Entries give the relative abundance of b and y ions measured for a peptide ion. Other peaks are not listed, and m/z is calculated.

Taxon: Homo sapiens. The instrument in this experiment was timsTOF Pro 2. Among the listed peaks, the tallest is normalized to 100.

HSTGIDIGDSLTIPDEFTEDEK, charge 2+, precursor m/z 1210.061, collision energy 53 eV
496.251 100 b5
520.225 48 y4
611.278 38 b6
621.273 69 y5
724.362 47 b7
768.341 76 y6
781.384 33 b8
896.411 37 b9
897.384 34 y7
1109.463 68 y9
1197.575 22 b12
1222.547 53 y10
1310.659 45 b13
1522.738 24 b15
1695.760 41 y15

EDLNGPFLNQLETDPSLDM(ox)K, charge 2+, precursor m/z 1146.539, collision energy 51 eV
409.175 99 y3
706.344 81 y6
773.346 87 b7
821.371 94 y7
922.419 93 y8
1000.473 24 b9
1051.461 16 y9
1164.545 100 y10
1292.604 41 y11
1406.647 39 y12

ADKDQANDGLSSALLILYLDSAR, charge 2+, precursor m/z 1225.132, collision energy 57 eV
333.188 59 y3
430.193 35 b4
448.215 33 y4
558.252 40 b5
724.362 26 y6
837.446 61 y7
858.359 100 b8
1115.496 52 b11